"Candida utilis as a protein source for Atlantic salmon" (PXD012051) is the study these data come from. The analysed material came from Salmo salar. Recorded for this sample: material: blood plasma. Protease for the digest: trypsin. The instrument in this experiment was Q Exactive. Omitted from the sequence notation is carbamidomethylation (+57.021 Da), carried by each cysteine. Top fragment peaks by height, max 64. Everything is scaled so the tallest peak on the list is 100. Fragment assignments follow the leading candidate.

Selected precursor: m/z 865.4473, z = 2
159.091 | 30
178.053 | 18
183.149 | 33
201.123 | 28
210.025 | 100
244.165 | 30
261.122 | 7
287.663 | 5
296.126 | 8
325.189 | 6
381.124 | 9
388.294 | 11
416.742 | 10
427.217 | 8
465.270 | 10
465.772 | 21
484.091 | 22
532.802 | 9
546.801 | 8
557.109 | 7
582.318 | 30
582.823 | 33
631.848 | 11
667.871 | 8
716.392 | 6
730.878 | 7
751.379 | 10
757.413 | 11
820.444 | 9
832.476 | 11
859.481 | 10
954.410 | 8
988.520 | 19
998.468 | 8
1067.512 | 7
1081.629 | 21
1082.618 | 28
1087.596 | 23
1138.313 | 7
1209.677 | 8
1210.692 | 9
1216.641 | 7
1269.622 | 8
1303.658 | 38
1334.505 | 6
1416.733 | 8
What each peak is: y3 388.294; y7 859.481; y8 988.520; y9 1087.596; y10 1216.641; y11 1303.658; y12 1416.733; y13²⁺ 757.413; b4 427.217; b3-H2O 296.126
Leading candidate: DTPLSEVEENLDLKK [almost certain, 99%]
Modified residues: none
Formula: C74H124N18O29
Calculated monoisotopic mass: 1728.8782 Da
Intensity explained: 20%
Protein match: Antithrombin-III (antithrombin, Q9PTA8)
Protein's organism: Salmo salar
Precursor neutral mass: 1728.880 Da